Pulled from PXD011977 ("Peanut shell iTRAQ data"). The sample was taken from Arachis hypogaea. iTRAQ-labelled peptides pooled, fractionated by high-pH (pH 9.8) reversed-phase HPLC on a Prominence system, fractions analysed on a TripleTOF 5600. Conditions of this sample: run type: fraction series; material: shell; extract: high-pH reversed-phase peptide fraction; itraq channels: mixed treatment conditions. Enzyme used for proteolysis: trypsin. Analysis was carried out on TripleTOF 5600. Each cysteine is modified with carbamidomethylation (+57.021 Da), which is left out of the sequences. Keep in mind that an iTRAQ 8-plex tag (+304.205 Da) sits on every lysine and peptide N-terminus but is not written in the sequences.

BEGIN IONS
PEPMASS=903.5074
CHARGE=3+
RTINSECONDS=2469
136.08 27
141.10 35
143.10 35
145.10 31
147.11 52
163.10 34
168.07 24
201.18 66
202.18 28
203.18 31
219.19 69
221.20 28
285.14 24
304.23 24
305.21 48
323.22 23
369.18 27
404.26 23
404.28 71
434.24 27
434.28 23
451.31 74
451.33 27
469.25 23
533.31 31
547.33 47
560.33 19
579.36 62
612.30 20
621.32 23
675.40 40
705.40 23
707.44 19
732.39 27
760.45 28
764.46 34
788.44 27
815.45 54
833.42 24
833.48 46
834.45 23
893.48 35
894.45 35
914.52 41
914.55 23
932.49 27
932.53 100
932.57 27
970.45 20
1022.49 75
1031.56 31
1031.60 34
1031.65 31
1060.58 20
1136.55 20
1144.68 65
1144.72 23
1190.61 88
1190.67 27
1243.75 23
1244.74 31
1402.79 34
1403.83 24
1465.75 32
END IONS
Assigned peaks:
- y1, 451.31
- b2, 547.33
- b3, 675.40
- y5, 707.44
- y6, 764.46
- b5-H2O, 815.45
- b5, 833.48
- y7, 893.48
- b6-H2O, 914.52
- b6, 932.53
- b7, 1031.60
- b8, 1144.68
- y10, 1190.61
- b9, 1243.75
- y12, 1465.75
Best hit: EIQGTVVLVFQPAEEGGAGAK, probability 99%
Modified residues: only the fixed ones
Formula: C107[13C]14H198N30[15N]2O37
Calculated monoisotopic mass: 2707.5006 Da
Precursor error: -0.1 ppm
Share of listed intensity explained: 32%
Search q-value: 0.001
Precursor neutral mass: 2707.500 Da